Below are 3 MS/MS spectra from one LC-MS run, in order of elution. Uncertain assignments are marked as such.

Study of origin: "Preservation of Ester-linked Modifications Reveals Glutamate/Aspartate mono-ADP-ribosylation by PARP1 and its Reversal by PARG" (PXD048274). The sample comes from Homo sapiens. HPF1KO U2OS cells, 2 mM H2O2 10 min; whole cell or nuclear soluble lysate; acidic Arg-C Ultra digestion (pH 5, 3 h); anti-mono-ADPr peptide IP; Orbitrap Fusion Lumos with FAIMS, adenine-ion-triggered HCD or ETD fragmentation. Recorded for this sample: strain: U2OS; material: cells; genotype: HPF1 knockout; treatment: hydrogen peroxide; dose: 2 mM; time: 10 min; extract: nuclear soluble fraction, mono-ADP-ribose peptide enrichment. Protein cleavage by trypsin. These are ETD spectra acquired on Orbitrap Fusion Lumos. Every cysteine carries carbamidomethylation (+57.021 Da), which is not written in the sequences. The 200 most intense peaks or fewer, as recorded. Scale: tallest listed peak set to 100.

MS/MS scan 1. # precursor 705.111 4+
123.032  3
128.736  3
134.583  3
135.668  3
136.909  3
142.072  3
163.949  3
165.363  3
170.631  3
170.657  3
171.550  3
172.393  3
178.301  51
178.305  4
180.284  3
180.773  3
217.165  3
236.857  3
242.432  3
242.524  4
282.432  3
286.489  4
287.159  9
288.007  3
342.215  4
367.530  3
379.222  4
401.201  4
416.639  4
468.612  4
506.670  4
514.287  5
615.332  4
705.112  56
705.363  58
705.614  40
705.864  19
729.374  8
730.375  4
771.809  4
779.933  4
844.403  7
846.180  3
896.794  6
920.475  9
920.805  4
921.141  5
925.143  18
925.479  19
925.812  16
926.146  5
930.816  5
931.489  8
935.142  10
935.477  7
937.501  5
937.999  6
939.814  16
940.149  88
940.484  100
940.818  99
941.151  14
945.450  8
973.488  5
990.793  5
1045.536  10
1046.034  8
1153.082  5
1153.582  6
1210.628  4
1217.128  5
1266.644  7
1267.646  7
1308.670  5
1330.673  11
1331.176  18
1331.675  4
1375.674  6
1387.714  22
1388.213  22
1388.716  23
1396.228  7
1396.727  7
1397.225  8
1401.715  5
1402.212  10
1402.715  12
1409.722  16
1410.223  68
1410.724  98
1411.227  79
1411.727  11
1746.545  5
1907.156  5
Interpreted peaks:
287.159	z2+
401.201	z3+
514.287	z4+
615.332	z5+
729.374	z6+
844.403	z7+
945.450	z8+
1375.674	c11+
1045.536	c17++
1153.082	c19++
1266.644	c21++
1330.673	c22++
705.112	prec++++
939.814	prec+++
705.363	prec++++ isotope
705.614	prec++++ 2nd isotope
705.864	prec++++ 3rd isotope
730.375	z6+ isotope
1046.034	c17++ isotope
1153.582	c19++ isotope
1331.176	c22++ isotope
1331.675	c22++ 2nd isotope
Putative peptide: NQPIYIQYSNHKELKTDNTLNQR - 0.90
Mods: none; Chemical formula: C122H193N37O40; Intensity explained: 24%; Backbone bonds with an ion: 9 of 22

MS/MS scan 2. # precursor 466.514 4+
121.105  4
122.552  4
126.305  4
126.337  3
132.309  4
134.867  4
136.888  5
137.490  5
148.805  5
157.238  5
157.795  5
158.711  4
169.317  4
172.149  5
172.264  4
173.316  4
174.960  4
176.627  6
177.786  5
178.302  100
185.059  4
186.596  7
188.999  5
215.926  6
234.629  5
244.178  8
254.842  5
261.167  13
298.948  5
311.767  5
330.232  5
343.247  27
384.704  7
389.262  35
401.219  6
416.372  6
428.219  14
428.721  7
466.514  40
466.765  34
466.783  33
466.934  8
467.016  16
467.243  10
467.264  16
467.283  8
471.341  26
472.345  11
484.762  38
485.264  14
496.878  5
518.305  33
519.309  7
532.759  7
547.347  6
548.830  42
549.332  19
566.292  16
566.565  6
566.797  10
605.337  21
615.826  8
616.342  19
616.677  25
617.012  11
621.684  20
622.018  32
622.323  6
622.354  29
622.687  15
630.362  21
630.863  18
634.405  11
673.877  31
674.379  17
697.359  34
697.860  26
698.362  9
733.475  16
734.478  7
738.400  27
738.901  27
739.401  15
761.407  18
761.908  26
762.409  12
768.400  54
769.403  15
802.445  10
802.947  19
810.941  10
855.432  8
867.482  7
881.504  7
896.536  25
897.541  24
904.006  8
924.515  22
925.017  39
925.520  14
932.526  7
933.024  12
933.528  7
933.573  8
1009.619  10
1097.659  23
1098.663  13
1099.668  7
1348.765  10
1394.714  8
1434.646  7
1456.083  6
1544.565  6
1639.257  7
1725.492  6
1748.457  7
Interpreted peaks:
244.178	z2+
343.247	z3+
471.341	z4+
634.405	z5+
733.475	z6+
896.536	z7+
1009.619	z8+
548.830	z9++
630.362	z10++
673.877	z11++
738.400	z12++
802.445	z13++
261.167	c2+
389.262	c3+
518.305	c4+
768.400	c6+
384.704	c6++
855.432	c7+
428.219	c7++
484.762	c8++
566.292	c9++
697.359	c11++
761.407	c12++
810.941	c13++
867.482	c14++
734.478	z6+H+
897.541	z7+H+
1097.659	z9+H+
466.514	prec++++
621.684	prec+++
428.721	c7++ isotope
466.765	prec++++ isotope
467.016	prec++++ 2nd isotope
467.264	prec++++ 3rd isotope
472.345	z4+ isotope
485.264	c8++ isotope
519.309	c4+ isotope
549.332	z9++ isotope
566.797	c9++ isotope
622.018	prec+++ isotope
622.354	prec+++ 2nd isotope
622.687	prec+++ 3rd isotope
630.863	z10++ isotope
674.379	z11++ isotope
697.860	c11++ isotope
698.362	c11++ 2nd isotope
738.901	z12++ isotope
739.401	z12++ 2nd isotope
761.908	c12++ isotope
762.409	c12++ 2nd isotope
769.403	c6+ isotope
802.947	z13++ isotope
1098.663	z9+H+ isotope
1099.668	z9+H+ 2nd isotope
Putative peptide: SRKESYSIYVYKVLK - 0.99
Mods: none; Chemical formula: C87H139N21O24; Intensity explained: 64%; Backbone bonds with an ion: 13 of 14

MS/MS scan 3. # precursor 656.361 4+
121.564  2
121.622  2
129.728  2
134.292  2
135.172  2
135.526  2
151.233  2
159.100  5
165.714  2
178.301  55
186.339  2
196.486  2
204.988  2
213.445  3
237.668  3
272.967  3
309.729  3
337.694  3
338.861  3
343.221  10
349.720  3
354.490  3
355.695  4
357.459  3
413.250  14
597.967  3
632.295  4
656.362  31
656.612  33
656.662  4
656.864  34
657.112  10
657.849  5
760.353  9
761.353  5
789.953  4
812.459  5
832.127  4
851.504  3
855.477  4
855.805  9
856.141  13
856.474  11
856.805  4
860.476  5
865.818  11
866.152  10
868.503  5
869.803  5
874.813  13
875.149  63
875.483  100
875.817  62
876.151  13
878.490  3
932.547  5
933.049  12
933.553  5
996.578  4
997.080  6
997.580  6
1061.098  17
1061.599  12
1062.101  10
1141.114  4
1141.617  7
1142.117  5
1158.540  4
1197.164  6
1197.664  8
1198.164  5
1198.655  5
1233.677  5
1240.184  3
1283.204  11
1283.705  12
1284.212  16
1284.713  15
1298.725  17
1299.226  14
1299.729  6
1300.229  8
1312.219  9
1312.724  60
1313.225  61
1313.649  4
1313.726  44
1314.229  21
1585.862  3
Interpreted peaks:
159.100	z1+
343.221	z3+
632.295	z5+
760.353	z6+
932.547	c16++
996.578	c17++
1061.098	c18++
1141.114	c19++
656.362	prec++++
874.813	prec+++
656.612	prec++++ isotope
656.864	prec++++ 2nd isotope
657.112	prec++++ 3rd isotope
761.353	z6+ isotope
997.080	c17++ isotope
997.580	c17++ 2nd isotope
1061.599	c18++ isotope
1062.101	c18++ 2nd isotope
1141.617	c19++ isotope
1142.117	c19++ 2nd isotope
Putative peptide: [+42.0106]-ATETVELHKLKLAELKQECLAR - 0.55; or other - 0.45